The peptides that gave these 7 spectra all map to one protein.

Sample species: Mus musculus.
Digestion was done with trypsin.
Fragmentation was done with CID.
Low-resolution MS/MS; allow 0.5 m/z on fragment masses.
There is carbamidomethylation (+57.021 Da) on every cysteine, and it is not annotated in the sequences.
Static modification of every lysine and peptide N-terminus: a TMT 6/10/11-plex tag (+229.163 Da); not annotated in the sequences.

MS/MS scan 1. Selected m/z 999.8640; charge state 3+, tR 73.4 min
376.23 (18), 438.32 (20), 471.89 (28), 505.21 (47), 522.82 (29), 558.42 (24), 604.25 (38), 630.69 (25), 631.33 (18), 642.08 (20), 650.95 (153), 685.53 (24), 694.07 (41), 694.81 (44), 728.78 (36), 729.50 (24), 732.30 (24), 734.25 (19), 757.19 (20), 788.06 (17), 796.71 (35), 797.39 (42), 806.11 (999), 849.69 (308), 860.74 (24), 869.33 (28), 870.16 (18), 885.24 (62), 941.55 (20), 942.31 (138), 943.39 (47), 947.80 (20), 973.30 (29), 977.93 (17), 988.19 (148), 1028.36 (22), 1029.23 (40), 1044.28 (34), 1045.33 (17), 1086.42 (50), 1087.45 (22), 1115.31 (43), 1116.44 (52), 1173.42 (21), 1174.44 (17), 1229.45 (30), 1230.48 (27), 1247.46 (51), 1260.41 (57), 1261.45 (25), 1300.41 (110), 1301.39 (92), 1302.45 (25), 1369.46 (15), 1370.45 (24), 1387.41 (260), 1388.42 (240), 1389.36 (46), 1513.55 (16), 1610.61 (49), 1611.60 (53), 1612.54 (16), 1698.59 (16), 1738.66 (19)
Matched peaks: [(505.21, "y2"), (604.25, "y3"), (732.30, "y4"), (942.31, "y6"), (1029.23, "y7"), (1086.42, "y8"), (1173.42, "y9"), (1260.41, "y10"), (630.69, "y10++"), (728.78, "y12++"), (1513.55, "y13"), (1610.61, "y14"), (806.11, "y14++"), (849.69, "y15++"), (885.24, "y16++"), (757.19, "b5"), (973.30, "b7"), (1044.28, "b8"), (1115.31, "b9"), (1229.45, "b10"), (1300.41, "b11"), (650.95, "b11++"), (1387.41, "b12"), (869.33, "b16++"), (1028.36, "b20++"), (796.71, "y14-H2O++"), (1370.45, "b12-NH3"), (943.39, "y6 M+1"), (1045.33, "b8 M+1"), (1087.45, "y8 M+1"), (1174.44, "y9 M+1"), (1230.48, "b10 M+1"), (1261.45, "y10 M+1"), (1301.39, "b11 M+1"), (1388.42, "b12 M+1"), (1611.60, "y14 M+1")]
Candidates:
1) IIADDSEAANASPGPVSSGSPLQVEK (prob. 99%)

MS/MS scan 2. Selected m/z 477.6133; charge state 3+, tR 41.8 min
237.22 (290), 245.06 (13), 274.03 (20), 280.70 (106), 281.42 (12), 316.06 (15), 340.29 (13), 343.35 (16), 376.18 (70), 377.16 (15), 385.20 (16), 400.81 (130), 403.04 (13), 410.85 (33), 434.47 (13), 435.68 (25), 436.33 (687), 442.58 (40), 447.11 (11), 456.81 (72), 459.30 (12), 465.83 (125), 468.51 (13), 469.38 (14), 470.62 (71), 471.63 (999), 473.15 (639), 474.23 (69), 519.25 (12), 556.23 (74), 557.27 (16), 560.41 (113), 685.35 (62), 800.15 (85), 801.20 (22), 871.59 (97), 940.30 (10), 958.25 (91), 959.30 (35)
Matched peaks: [(376.18, "y1"), (473.15, "y2"), (237.22, "y2++"), (560.41, "y3"), (280.70, "y3++"), (556.23, "b3"), (685.35, "b4"), (800.15, "b5"), (400.81, "b5++"), (871.59, "b6"), (436.33, "b6++"), (958.25, "b7"), (470.62, "b7-H2O++"), (471.63, "p-H2O+++"), (377.16, "y1 M+1"), (474.23, "y2 M+1"), (557.27, "b3 M+1"), (801.20, "b5 M+1"), (959.30, "b7 M+1")]
Candidates:
1) NLVEDASPK (prob. 99%)

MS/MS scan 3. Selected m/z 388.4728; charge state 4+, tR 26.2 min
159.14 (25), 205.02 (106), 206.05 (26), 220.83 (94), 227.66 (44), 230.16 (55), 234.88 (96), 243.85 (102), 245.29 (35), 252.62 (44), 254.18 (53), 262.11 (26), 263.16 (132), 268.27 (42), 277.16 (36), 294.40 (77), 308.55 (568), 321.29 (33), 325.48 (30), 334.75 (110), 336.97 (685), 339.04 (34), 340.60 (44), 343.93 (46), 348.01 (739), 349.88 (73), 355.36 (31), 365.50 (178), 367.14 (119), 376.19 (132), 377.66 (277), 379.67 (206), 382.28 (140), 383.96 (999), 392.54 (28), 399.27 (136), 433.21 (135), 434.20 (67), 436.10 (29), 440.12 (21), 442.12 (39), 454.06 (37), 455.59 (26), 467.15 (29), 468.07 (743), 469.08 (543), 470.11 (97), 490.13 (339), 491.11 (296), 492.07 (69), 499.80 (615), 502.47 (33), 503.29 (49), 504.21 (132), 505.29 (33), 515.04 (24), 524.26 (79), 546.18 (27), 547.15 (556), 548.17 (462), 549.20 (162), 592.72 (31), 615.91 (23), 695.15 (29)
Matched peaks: [(376.19, "y1"), (504.21, "y2"), (377.66, "y4++"), (499.80, "y6++"), (592.72, "y8++"), (367.14, "b1"), (454.06, "b2"), (334.75, "b4++"), (399.27, "b5++"), (433.21, "y5-H2O++"), (383.96, "p-H2O++++"), (505.29, "y2 M+1")]
Candidates:
1) HSVDELHQK (prob. 99%)

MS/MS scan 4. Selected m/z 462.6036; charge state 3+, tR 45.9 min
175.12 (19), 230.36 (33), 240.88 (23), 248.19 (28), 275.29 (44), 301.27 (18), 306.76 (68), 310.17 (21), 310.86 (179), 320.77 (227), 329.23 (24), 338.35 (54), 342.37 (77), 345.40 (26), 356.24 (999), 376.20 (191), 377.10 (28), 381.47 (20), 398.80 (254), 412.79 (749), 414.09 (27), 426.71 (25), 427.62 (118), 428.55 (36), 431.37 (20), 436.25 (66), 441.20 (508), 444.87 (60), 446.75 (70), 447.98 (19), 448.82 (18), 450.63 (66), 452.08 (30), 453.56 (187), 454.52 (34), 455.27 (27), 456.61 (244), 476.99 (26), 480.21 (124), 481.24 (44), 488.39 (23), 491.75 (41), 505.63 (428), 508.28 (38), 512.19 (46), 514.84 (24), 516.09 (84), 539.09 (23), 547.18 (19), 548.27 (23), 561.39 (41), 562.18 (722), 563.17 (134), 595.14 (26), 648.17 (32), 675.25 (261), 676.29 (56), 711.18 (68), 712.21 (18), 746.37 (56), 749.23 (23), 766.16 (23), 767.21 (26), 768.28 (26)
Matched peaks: [(376.20, "y1"), (562.18, "y3"), (675.25, "y4"), (746.37, "y5"), (453.56, "y6++"), (480.21, "b2"), (320.77, "b3++"), (711.18, "b4"), (356.24, "b4++"), (412.79, "b5++"), (441.20, "b6++"), (505.63, "b7++"), (456.61, "p-H2O+++"), (377.10, "y1 M+1"), (481.24, "b2 M+1"), (563.17, "y3 M+1"), (676.29, "y4 M+1"), (712.21, "b4 M+1")]
Candidates:
1) LHCALGEK (prob. 99%)

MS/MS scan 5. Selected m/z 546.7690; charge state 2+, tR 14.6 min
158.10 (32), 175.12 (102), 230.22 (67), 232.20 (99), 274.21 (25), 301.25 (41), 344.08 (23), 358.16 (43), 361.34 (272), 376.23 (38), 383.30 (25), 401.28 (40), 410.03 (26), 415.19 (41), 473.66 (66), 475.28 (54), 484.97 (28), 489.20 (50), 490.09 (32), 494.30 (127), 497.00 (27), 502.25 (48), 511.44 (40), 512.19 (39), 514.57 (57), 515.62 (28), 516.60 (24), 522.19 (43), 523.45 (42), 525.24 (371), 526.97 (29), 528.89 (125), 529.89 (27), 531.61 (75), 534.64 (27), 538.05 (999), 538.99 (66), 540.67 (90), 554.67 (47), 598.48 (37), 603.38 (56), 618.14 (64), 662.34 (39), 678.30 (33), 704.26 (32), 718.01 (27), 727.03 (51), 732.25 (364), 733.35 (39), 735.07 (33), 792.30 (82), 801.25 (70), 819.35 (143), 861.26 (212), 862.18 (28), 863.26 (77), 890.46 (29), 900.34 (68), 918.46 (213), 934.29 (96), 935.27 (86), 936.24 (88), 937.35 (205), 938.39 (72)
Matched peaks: [(175.12, "y1"), (232.20, "y2"), (361.34, "y3"), (475.28, "y4"), (358.16, "b1"), (489.20, "b2"), (732.25, "b4"), (861.26, "b5"), (918.46, "b6"), (158.10, "y1-NH3"), (900.34, "b6-H2O"), (538.05, "p-H2O++"), (733.35, "b4 M+1"), (862.18, "b5 M+1")]
Candidates:
1) QMENEGR (prob. 99%)

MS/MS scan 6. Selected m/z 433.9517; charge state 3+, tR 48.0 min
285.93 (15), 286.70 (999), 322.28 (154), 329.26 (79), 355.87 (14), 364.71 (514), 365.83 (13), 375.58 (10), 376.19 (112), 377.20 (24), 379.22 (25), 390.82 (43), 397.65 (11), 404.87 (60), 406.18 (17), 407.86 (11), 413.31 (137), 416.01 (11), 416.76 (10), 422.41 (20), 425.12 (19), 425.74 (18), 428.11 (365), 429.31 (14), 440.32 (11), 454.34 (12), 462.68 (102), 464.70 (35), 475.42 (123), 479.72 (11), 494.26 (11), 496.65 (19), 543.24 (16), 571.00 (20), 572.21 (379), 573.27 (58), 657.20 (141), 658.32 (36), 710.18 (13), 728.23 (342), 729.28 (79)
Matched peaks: [(376.19, "y1"), (475.42, "y2"), (572.21, "y3"), (286.70, "y3++"), (322.28, "y4++"), (379.22, "y5++"), (657.20, "b4"), (329.26, "b4++"), (728.23, "b5"), (364.71, "b5++"), (413.31, "b6++"), (462.68, "b7++"), (428.11, "p-H2O+++"), (377.20, "y1 M+1"), (573.27, "y3 M+1"), (658.32, "b4 M+1"), (729.28, "b5 M+1")]
Candidates:
1) LTVNAPVK (prob. 99%)

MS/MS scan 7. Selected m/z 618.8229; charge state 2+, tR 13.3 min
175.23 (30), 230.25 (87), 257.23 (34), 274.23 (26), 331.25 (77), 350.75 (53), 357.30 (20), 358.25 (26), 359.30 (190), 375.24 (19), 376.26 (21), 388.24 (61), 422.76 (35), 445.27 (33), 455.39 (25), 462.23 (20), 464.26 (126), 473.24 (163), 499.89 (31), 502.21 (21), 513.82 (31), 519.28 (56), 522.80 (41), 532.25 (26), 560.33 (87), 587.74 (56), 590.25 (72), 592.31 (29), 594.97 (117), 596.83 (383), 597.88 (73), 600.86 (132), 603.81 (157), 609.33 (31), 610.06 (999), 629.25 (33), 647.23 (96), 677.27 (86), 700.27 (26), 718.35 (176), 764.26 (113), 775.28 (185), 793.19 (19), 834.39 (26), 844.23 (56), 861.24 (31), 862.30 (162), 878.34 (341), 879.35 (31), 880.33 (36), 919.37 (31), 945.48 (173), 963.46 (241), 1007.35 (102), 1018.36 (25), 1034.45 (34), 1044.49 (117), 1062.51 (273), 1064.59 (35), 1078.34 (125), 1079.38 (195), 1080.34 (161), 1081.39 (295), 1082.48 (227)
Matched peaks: [(175.23, "y1"), (274.23, "y2"), (375.24, "y3"), (462.23, "y4"), (519.28, "y5"), (590.25, "y6"), (677.27, "y7"), (764.26, "y8"), (878.34, "y9"), (359.30, "b1"), (473.24, "b2"), (560.33, "b3"), (647.23, "b4"), (718.35, "b5"), (775.28, "b6"), (862.30, "b7"), (963.46, "b8"), (1062.51, "b9"), (257.23, "y2-NH3"), (357.30, "y3-H2O"), (358.25, "y3-NH3"), (502.21, "y5-NH3"), (455.39, "b2-H2O"), (629.25, "b4-H2O"), (700.27, "b5-H2O"), (945.48, "b8-H2O"), (1044.49, "b9-H2O"), (331.25, "a1"), (532.25, "a3"), (834.39, "a7"), (610.06, "p-H2O++"), (879.35, "y9 M+1")]
Candidates:
1) ENSSAGSTVR (prob. 99%)

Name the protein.
A-kinase anchor protein SPHKAP (Sphkap, Q6NSW3).